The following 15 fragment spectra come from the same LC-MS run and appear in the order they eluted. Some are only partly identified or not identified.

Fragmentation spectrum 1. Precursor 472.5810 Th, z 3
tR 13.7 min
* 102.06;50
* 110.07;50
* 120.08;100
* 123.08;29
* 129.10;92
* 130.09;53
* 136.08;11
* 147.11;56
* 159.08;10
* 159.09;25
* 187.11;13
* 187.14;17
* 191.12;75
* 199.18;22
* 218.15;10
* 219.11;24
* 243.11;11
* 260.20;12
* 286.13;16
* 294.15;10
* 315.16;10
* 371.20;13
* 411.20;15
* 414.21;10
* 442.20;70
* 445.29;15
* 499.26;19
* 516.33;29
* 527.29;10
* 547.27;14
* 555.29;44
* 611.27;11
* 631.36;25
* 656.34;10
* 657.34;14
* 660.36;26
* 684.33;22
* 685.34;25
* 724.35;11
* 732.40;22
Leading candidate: [+27.9949]-RAGELETDAARAK
ID confidence: 80%
Neutral mass: 1414.721 Da
Explained peaks: 102.06 imm E; 129.10 y1-H2O; 130.09 y1-NH3; 147.11 y1; 218.15 y2; 414.21 a4; 442.20 b4; 445.29 y4; 516.33 y5; 527.29 a5; 555.29 b5; 631.36 y6; 656.34 a6; 684.33 b6; 732.40 y7

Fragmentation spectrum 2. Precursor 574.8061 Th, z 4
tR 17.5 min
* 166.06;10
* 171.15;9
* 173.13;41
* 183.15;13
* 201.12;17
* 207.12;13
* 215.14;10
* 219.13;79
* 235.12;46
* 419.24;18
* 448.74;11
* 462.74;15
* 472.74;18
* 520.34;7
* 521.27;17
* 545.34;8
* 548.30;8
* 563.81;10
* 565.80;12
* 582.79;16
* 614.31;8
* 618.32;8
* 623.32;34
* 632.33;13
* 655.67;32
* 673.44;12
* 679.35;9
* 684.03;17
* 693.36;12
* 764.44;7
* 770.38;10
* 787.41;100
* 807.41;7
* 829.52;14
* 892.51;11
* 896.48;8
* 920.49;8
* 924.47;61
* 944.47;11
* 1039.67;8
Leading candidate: RVYVGPDHPHQAQRPEPISL
ID confidence: 90%
Monoisotopic mass: 2295.1872 Da; Neutral mass: 2295.195 Da
Explained peaks: 201.12 y2-H2O; 207.12 internal HP-CO; 219.13 y2; 235.12 internal HP; 419.24 b3; 462.74 b8²⁺; 623.32 b16³⁺; 655.67 b17³⁺; 693.36 b18³⁺; 770.38 b7-NH3; 787.41 b7; 896.48 a8; 924.47 b8

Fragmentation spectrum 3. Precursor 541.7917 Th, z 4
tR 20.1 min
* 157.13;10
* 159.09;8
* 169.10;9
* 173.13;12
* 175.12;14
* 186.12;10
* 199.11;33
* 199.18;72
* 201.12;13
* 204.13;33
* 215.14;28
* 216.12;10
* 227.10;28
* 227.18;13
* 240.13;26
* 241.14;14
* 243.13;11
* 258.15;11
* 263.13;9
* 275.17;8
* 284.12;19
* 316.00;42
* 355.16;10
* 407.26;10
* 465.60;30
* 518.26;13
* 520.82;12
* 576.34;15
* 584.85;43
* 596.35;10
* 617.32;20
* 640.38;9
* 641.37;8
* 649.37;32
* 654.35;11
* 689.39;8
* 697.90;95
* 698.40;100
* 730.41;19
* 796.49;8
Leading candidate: LEKPADVKETWHLVNAEGK
ID confidence: 90%
Monoisotopic mass: 2163.1324 Da; Neutral mass: 2163.138 Da
Explained peaks: 159.09 imm W; 186.12 y2-H2O; 204.13 y2; 215.14 a2; 243.13 b2; 518.26 y5; 617.32 y6; 654.35 b6; 730.41 y7

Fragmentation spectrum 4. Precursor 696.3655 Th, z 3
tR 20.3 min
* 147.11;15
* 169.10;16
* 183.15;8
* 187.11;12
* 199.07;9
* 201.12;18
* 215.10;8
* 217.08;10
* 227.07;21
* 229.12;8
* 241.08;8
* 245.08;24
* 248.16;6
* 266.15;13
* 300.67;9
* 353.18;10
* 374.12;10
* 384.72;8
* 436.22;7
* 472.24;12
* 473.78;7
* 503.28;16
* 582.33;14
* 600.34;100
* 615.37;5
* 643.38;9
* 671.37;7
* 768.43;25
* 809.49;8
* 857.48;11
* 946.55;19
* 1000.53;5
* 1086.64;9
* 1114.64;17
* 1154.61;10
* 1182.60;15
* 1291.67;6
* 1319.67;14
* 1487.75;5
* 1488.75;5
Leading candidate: [+27.9949]-SEEPIELRTVHPAPPASTK
ID confidence: 85%
Monoisotopic mass: 2086.0695 Da; Neutral mass: 2086.075 Da
Explained peaks: 147.11 y1; 169.10 internal PA; 201.12 internal TV; 217.08 a2; 227.07 b2-H2O; 245.08 b2; 248.16 y2; 266.15 internal PAP; 300.67 y6²⁺; 353.18 internal PPAS; 374.12 b3; 384.72 y8²⁺; 503.28 y5; 582.33 y6-H2O; 600.34 y6; 671.37 y7; 768.43 y8; 857.48 y16²⁺; 1154.61 a10; 1182.60 b10; 1291.67 a11; 1319.67 b11; 1487.75 b13; 1488.75 b13 M+1

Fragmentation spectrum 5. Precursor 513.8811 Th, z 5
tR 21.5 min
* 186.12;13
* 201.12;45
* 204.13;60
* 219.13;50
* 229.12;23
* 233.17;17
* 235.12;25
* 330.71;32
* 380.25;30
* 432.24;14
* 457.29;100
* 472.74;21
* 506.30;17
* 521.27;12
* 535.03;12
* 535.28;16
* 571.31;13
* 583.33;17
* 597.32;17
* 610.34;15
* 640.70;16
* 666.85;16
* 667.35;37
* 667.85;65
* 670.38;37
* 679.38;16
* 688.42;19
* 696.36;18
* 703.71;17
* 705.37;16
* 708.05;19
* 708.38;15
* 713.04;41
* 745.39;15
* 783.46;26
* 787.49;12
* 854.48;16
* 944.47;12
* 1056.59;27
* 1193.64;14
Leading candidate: [+27.9949]-KLRVYVGPDHPHQAQRPEPISL
ID confidence: 30%
Neutral mass: 2564.369 Da
Explained peaks: 201.12 y2-H2O; 219.13 y2; 688.42 b5; 705.37 b12-H2O²⁺; 713.04 b18³⁺; 745.39 b19³⁺; 787.49 b6; 1056.59 b9; 1193.64 b10

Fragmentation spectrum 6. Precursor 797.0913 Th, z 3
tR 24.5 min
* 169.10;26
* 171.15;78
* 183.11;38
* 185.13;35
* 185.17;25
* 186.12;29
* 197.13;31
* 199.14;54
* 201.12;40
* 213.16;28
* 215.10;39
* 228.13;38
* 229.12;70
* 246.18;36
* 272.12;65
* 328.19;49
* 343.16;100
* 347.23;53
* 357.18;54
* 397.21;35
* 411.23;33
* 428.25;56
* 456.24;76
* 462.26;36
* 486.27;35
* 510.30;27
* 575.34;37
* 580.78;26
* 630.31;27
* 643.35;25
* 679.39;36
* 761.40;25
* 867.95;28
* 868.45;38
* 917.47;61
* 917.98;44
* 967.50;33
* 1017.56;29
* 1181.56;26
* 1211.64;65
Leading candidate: AGVDLVVVDTAHGHSQQVLDTVK picked at isotope +1
ID confidence: 99%
Monoisotopic mass: 2387.2445 Da; Neutral mass: 2388.252 Da (M+1 peak)
Explained peaks: 228.13 b3; 246.18 y2; 272.12 internal GVD; 328.19 internal VDL; 343.16 b4; 347.23 y3; 428.25 a5; 456.24 b5; 462.26 y4; 575.34 y5; 867.95 y16²⁺; 868.45 y16²⁺ M+1; 1017.56 y9; 1211.64 y11

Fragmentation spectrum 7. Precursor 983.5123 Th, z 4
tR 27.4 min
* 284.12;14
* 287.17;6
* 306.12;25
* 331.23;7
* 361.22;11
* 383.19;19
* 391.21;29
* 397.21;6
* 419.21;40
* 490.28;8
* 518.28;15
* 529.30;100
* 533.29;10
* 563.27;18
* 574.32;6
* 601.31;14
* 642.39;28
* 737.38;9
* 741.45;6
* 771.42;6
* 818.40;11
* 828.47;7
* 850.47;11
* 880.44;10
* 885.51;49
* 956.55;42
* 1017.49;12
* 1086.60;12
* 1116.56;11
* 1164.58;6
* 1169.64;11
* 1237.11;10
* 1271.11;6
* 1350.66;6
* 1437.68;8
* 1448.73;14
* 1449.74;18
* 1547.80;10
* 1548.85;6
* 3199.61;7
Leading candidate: LAGFGGLGQRPNPM[+15.9949]TERAIETNSGSTTGGVAGSVLPGEVK picked at isotope +2
ID confidence: 45%
Runners-up: LAGFGGLGQRPNPM[+15.9949]TERAIETN[+0.9840]SGSTTGGVAGSVLPGEVK picked at isotope +1, 5%
The 1 Da shift has two readings: isotope or deamidation.
Neutral mass: 3930.020 Da (M+2 peak)
Explained peaks (best match): 284.12 internal PGE; 383.19 internal PGEV; 397.21 internal LPGE; 529.30 y5; 642.39 y6; 741.45 y7; 828.47 y8; 885.51 y9; 956.55 y10; 1169.64 y13; 1271.11 b25-NH3²⁺; 1437.68 b29²⁺

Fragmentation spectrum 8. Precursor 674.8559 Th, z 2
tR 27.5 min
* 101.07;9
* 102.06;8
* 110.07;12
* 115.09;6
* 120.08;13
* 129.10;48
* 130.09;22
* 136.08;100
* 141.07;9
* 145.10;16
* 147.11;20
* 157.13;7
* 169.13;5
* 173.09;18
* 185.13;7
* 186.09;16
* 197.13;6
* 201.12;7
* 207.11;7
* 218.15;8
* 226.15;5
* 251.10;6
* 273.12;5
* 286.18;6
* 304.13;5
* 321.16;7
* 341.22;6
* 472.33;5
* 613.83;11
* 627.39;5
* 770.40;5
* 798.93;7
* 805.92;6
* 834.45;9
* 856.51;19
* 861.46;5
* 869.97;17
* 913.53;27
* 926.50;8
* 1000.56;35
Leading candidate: GGAYSGPTWRVVV
ID confidence: 90%
Monoisotopic mass: 1347.6935 Da; Neutral mass: 1347.697 Da
Explained peaks: 136.08 imm Y; 186.09 b3; 472.33 y4; 856.51 y7; 913.53 y8; 1000.56 y9

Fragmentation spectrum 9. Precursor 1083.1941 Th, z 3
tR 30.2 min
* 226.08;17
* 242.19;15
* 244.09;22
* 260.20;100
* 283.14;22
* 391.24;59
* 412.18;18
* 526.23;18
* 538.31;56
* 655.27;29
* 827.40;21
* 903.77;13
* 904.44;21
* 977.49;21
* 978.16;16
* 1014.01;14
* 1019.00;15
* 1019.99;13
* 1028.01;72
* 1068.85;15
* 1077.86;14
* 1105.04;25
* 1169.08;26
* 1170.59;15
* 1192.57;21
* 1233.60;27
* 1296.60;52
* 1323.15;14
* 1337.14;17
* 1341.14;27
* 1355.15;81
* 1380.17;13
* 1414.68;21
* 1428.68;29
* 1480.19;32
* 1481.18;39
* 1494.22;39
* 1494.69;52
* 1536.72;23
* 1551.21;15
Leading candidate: AEDGGIGARGPWEPVRTGFTPGQENEFMIK picked at isotope +1
ID confidence: 90%
Monoisotopic mass: 3245.5564 Da; Neutral mass: 3246.560 Da (M+1 peak)
Explained peaks: 226.08 internal EN-H2O; 242.19 y2-H2O; 244.09 internal EN; 260.20 y2; 283.14 internal PGQ; 391.24 y3; 412.18 internal PGQE; 526.23 internal PGQEN; 538.31 y4; 655.27 internal PGQENE; 827.40 b9; 977.49 b19²⁺; 1019.00 b20-H2O²⁺; 1028.01 b20²⁺; 1105.04 b22²⁺; 1169.08 b23²⁺; 1192.57 y10; 1233.60 b24²⁺; 1296.60 b13; 1355.15 b26²⁺; 1428.68 b27²⁺

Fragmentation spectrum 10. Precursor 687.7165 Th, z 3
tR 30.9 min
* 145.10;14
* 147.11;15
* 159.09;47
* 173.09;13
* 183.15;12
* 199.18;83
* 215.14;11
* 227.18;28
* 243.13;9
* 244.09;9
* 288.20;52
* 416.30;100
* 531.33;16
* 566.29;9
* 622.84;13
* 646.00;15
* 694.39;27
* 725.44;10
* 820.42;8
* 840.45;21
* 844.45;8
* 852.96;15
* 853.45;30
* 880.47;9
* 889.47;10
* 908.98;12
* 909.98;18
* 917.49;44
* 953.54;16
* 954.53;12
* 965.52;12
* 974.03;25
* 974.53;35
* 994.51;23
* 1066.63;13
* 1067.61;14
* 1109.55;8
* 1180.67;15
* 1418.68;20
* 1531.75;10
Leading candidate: ILENVRILDNWYDLRK picked at isotope +1
ID confidence: 99%
Monoisotopic mass: 2059.1215 Da; Neutral mass: 2060.128 Da (M+1 peak)
Explained peaks: 147.11 y1; 159.09 imm W; 199.18 a2; 215.14 internal LE-CO; 227.18 b2; 243.13 internal LE; 244.09 internal EN; 416.30 y3; 531.33 y4; 694.39 y5; 725.44 b6; 844.45 y13-NH3²⁺; 852.96 y13²⁺; 880.47 y6; 908.98 y14-NH3²⁺; 917.49 y14²⁺; 965.52 y15-NH3²⁺; 974.03 y15²⁺; 974.53 y15²⁺ M+1; 994.51 y7; 1066.63 b9; 1109.55 y8; 1180.67 b10

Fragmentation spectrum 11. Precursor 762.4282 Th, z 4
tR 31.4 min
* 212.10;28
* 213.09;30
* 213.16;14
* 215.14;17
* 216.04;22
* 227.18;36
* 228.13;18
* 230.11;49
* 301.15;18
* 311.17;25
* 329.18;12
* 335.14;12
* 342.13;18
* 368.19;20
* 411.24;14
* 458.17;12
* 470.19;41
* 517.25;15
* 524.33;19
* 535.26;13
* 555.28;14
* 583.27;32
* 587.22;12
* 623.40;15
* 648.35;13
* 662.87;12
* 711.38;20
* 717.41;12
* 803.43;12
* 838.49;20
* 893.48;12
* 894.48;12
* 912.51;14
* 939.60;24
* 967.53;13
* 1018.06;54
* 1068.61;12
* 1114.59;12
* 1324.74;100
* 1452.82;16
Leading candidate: LITQAGVQTVPDEQLKPLFESQVIRHV picked at isotope +1
ID confidence: 90%
Monoisotopic mass: 3044.6659 Da; Neutral mass: 3045.684 Da (M+1 peak)
Explained peaks: 227.18 b2; 228.13 internal AGV; 301.15 internal TQA; 342.13 internal PDE; 411.24 y3; 470.19 internal PDEQ; 524.33 y4; 583.27 internal PDEQL; 623.40 y5; 662.87 y11²⁺; 838.49 y7; 912.51 b9; 967.53 y8; 1018.06 y17²⁺; 1114.59 y9; 1324.74 y11; 1452.82 y12

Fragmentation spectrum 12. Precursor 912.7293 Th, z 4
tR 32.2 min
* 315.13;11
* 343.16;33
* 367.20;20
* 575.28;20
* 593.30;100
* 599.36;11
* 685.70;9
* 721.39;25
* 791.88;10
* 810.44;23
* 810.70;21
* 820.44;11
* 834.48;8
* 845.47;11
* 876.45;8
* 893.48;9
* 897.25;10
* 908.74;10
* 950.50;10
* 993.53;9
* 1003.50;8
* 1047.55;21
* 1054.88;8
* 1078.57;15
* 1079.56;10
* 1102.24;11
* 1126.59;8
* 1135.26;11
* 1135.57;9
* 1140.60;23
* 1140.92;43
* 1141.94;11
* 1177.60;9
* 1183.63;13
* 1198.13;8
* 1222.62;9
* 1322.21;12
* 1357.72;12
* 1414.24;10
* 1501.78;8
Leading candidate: VQDAAGESRINLGELPSLLRYDSGEAAIKPEGYK picked at isotope +1
ID confidence: 85%
Monoisotopic mass: 3645.8639 Da; Neutral mass: 3646.888 Da (M+1 peak)
Explained peaks: 315.13 internal QDA; 343.16 b3; 367.20 y3; 575.28 y5-H2O; 593.30 y5; 721.39 y6; 834.48 y7; 1047.55 y19²⁺; 1054.88 y29³⁺; 1078.57 y30³⁺; 1102.24 y31³⁺; 1140.60 y32³⁺

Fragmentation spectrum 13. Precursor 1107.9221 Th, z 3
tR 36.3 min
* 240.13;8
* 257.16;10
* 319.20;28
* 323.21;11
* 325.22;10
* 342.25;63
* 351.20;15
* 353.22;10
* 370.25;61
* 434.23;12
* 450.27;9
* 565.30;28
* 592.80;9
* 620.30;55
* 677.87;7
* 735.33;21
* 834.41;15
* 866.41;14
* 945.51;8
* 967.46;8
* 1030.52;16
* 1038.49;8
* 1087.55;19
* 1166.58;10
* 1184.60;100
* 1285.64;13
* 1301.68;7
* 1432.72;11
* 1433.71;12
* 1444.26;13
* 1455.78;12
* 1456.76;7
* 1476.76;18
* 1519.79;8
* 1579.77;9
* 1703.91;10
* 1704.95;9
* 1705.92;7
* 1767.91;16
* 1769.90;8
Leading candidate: KAGIPLTQTRVGSM[+15.9949]LTAFFTPGPVVDWDTAK picked at isotope +1
ID confidence: 55%
Runners-up: KAGIPLTQ[+0.9840]TRVGSM[+15.9949]LTAFFTPGPVVDWDTAK, 35%
The 1 Da shift has two readings: isotope or deamidation.
Neutral mass: 3320.744 Da (M+1 peak)
Explained peaks (best match): 240.13 b3-NH3; 257.16 b3; 319.20 y3; 342.25 a4; 351.20 internal PGPV; 353.22 b4-NH3; 370.25 b4; 434.23 y4; 450.27 b5-NH3; 565.30 internal PGPVVD; 592.80 y11²⁺; 620.30 y5; 735.33 y6; 834.41 y7; 1030.52 y9; 1087.55 y10; 1166.58 y11-H2O; 1184.60 y11; 1285.64 y12; 1432.72 y13; 1444.26 b27²⁺; 1579.77 y14

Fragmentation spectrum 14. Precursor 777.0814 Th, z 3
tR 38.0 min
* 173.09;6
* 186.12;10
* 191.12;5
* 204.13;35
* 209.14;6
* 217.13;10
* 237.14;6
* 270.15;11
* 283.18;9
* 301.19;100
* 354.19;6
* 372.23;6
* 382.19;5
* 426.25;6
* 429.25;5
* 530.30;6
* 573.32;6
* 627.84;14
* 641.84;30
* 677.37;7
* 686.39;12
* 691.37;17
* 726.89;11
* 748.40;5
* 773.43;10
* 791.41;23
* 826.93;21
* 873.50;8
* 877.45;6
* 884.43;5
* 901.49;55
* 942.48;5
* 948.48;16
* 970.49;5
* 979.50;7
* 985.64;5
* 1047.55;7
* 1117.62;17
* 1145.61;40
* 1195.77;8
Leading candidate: [+27.9949]-IQRFLSQPFHVAEAFTGAPGK
ID confidence: 85%
Monoisotopic mass: 2328.2015 Da; Neutral mass: 2328.222 Da
Explained peaks: 186.12 y2-H2O; 204.13 y2; 209.14 internal HV-CO; 237.14 internal HV; 270.15 b2; 283.18 y3-H2O; 301.19 y3; 372.23 y4; 382.19 internal PFH; 426.25 b3; 429.25 y5; 530.30 y6; 573.32 b4; 641.84 b10²⁺; 677.37 y7; 686.39 b5; 691.37 b11²⁺; 726.89 b12²⁺; 748.40 y8; 773.43 b6; 791.41 b13²⁺; 826.93 b14²⁺; 873.50 a7; 877.45 y9; 901.49 b7; 942.48 b16-NH3²⁺; 948.48 y10; 970.49 b17-H2O²⁺; 979.50 b17²⁺; 1047.55 y11; 1117.62 a9; 1145.61 b9

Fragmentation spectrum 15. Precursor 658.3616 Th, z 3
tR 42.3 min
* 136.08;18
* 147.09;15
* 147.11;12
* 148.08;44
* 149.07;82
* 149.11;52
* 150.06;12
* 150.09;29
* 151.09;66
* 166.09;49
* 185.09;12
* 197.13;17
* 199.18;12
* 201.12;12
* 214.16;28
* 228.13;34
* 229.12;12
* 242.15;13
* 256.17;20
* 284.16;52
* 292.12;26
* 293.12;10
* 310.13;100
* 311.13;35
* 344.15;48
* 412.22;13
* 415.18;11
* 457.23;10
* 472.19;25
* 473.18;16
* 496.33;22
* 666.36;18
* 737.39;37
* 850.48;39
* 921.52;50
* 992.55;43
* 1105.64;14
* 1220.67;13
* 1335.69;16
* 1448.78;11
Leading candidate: [+27.9949]-GVVQILDDLAALAYREAK
ID confidence: 85%
Monoisotopic mass: 1972.0629 Da; Neutral mass: 1972.063 Da
Explained peaks: 136.08 imm Y; 147.11 y1; 185.09 b2; 201.12 y2-NH3; 256.17 a3; 284.16 b3; 344.15 internal LDD; 412.22 b4; 415.18 internal DDLA; 457.23 internal ILDD; 666.36 y5; 737.39 y6; 850.48 y7; 921.52 y8; 992.55 y9; 1105.64 y10; 1220.67 y11; 1335.69 y12; 1448.78 y13

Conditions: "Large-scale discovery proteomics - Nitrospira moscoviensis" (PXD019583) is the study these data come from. Sample organism: Nitrospira moscoviensis. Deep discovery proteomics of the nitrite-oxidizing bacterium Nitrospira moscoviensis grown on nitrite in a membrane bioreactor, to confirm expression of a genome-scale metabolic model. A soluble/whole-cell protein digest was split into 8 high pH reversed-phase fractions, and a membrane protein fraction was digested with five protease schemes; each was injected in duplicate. Experimental condition: strain: M-1; genome: NZ_CP011801.1; material: cells; medium: NOB mineral salts medium with nitrite; setting: membrane bioreactor, steady state; extract: membrane protein fraction (DDM solubilised). The digesting enzyme was trypsin. Acquired on Q Exactive.